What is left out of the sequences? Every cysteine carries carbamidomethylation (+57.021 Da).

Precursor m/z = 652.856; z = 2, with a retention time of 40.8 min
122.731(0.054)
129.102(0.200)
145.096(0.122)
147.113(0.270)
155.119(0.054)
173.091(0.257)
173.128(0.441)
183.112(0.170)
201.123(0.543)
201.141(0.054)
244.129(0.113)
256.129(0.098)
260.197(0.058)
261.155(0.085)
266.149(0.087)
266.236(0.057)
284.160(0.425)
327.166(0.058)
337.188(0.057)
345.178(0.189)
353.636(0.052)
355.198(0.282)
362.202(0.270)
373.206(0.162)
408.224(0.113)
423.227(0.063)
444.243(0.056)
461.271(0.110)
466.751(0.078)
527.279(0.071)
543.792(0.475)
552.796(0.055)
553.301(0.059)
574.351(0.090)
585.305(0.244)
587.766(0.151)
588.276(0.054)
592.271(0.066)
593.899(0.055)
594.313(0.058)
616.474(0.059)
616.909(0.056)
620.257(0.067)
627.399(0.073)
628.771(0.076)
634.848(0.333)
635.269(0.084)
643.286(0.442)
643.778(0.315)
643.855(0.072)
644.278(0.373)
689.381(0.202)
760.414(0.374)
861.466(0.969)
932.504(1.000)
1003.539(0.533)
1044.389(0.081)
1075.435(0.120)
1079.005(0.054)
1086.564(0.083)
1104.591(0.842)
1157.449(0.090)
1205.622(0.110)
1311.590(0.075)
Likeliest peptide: VTTAATADIVTNK, secure, 99%
Modifications: none
Elemental formula: C55H97N15O21
Monoisotopic mass: 1303.6983 Da
Cleavages seen: 12 of 12
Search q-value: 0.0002
Observed mass: 1303.697 Da
Residues the ladder does not order: none
Assignments:
147.113 y1 +K
261.155 y2 +N
362.202 y3 +T
461.271 y4 +V
574.351 y5 +I
689.381 y6 +D
760.414 y7 +A
861.466 y8 +T
932.504 y9 +A
466.751 y9++
1003.539 y10 +A
1104.591 y11 +T
552.796 y11++
1205.622 y12 +T
201.123 b2 +VT
373.206 b4 +TA
444.243 b5 +A
129.102 y1-H2O
244.129 y2-NH3
345.178 y3-NH3
1086.564 y11-H2O
543.792 y11-H2O++
594.313 y12-H2O++
183.112 b2-H2O
284.160 b3-H2O
355.198 b4-H2O
527.279 b6-H2O
173.128 a2
643.855 prec-H2O++
145.096 TA-CO internal
173.091 TA internal
553.301 y11++ 13C

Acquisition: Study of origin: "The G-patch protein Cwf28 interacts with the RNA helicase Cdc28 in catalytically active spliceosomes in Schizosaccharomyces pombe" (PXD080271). Material from Schizosaccharomyces pombe was analysed. The study asks which proteins associate with the essential fission yeast G-patch protein Cwf28, to place it within the spliceosome. Native Cwf28-containing complexes were isolated by tandem affinity purification from a TAP-tagged strain and identified by LC-MS/MS. Two biological replicates were each measured in technical duplicate, with no control pulldown. Experimental condition: strain: h- cwf28-TAP::KanMX4; genotype: Cwf28 C-terminally TAP-tagged; material: tandem affinity purification eluate from cells; treatment: bait: Cwf28-TAP; medium: YE + 5S, 32 °C; extract: tandem affinity purification, tryptic digest. Protease for the digest: trypsin. Acquisition details: instrument LTQ Orbitrap Elite, fragmentation HCD.